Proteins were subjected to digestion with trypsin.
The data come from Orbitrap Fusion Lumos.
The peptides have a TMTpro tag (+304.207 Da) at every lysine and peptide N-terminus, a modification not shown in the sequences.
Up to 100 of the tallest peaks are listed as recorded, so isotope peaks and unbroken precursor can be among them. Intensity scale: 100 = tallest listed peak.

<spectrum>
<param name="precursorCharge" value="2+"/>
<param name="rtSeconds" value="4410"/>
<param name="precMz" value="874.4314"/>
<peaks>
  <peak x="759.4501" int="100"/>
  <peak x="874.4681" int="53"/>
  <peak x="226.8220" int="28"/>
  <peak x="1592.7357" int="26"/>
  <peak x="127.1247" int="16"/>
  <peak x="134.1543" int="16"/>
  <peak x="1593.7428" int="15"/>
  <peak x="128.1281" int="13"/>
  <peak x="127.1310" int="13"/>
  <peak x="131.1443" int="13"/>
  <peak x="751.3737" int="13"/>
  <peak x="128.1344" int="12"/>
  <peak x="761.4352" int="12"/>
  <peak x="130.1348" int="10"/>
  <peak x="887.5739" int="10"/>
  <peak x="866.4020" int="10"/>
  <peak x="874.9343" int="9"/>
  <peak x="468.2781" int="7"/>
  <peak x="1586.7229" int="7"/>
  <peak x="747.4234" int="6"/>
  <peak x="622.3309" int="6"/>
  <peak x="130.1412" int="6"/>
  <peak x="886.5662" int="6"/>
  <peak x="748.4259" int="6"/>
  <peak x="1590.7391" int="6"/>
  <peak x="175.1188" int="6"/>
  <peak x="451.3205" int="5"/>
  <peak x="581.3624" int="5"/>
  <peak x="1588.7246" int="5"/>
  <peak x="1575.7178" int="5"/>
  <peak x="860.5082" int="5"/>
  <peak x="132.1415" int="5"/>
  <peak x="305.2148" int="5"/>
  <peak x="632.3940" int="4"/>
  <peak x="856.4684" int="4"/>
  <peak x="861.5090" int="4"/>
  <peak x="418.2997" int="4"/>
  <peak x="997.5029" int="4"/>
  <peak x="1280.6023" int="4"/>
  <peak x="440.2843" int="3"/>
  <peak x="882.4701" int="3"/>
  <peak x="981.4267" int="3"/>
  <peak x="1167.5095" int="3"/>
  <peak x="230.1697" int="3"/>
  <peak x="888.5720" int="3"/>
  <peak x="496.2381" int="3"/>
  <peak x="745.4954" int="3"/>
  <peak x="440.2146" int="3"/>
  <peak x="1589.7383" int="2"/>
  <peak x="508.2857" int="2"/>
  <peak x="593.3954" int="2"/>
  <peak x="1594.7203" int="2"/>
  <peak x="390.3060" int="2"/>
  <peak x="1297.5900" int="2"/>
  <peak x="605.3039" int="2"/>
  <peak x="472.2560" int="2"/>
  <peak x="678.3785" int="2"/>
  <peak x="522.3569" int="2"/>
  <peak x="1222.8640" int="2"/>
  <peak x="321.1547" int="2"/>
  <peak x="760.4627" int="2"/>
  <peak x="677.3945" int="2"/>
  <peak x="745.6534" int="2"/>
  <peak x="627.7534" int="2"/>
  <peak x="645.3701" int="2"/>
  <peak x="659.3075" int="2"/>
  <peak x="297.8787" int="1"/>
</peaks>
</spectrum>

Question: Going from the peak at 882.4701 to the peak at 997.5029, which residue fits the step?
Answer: The observed gap, 115.0328, agrees with the residue mass of aspartate (D), 115.0269.

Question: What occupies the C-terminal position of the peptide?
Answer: Residue: arginine (R).

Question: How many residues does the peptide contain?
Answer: It has 11 residues.

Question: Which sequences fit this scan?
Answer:
1) YLWDDENGIYR [very strong, 99%]

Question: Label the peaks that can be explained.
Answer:
reporter ion 127.1247
reporter ion 127.1310
reporter ion 128.1281
reporter ion 128.1344
reporter ion 130.1348
reporter ion 130.1412
reporter ion 131.1443
reporter ion 132.1415
reporter ion 134.1543
y_1 175.1188
tag ion 305.2148
y_2-17 321.1547
a_1 440.2843
b_1 468.2781
y_4 508.2857
b_2 581.3624
y_5-17 605.3039
y_5 622.3309
y_6 751.3737
y_7 866.4020
b_4 882.4701
y_8 981.4267
b_5 997.5029
y_9 1167.5095
y_10 1280.6023

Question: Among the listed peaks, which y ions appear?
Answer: y1, y4, y5, y6, y7, y8, y9 and y10.

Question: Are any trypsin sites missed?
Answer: No missed sites.

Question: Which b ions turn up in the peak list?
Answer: b1, b2, b4 and b5.

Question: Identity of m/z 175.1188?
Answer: The peak at m/z 175.1188 belongs to y_1, i.e. the last residue (R), charge 1+.